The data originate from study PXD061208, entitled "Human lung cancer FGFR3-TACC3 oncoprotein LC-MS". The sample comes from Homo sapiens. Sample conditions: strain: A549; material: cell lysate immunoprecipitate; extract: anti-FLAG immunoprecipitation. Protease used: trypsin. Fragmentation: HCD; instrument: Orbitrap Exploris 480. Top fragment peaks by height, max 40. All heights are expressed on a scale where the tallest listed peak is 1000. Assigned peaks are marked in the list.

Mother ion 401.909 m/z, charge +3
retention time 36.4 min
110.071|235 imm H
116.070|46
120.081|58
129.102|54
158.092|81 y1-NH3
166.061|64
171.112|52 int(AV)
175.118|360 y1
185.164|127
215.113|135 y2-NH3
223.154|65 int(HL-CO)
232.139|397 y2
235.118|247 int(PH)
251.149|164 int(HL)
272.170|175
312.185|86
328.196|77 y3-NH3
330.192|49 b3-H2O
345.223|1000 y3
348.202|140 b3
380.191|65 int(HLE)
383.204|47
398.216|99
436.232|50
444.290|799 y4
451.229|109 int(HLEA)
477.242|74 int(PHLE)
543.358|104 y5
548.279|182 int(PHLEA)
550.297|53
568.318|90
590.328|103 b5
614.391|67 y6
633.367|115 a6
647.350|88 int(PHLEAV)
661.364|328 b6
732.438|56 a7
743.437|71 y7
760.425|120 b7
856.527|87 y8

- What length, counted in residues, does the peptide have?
  11 residues in total.

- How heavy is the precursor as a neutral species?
  That works out to 1202.705 Da: (m/z − 1.00728) × 3.

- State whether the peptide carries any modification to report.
  Negative.

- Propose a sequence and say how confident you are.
  - LPHLEAVVIGR - confident, 99%

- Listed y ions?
  y1, y2, y3, y4, y5, y6, y7 and y8.